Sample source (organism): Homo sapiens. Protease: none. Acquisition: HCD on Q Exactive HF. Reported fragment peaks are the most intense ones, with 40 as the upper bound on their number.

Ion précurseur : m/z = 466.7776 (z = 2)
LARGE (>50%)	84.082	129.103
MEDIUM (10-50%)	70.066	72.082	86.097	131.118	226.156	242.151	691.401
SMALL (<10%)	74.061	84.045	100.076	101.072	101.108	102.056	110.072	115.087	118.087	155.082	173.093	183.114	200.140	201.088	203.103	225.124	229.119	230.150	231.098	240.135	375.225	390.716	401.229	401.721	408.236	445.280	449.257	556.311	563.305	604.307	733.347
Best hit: LQKSTKEV [0.90]; QLKKTSEV [0.05]
The evidence is split between these peptides.
Modifications: none; Elemental formula: C40H73N11O14; Theoretical neutral mass: 931.5338 Da; Precursor mass error: +7.3 ppm; Matched intensity: 52%; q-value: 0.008; Source protein: Transcription intermediary factor 1-beta (TRIM28, Q13263); Organism: Homo sapiens; Precursor neutral mass: 931.541 Da; Stretches of unproven order: L1-Q2, S4-T5, K6-E7
Identified fragments (best match): 84.082 is Imm-K-NH3 | 86.097 is Imm-L/I | 72.082 is Imm-V | 242.151 is b2 | 691.401 is y6 | 229.119 is y2-H2O | 100.076 is y1-H2O | 225.124 is b2-NH3 | 102.056 is Imm-E | 401.229 is y7-H2O²⁺ | 84.045 is Imm-E-H2O | 401.721 is y7-NH3²⁺ | 74.061 is Imm-T | 408.236 is b7²⁺ | 563.305 is y5 | 118.087 is y1 | 101.072 is Imm-Q | 375.225 is y3 | 101.108 is Imm-K | 445.280 is KSTK internal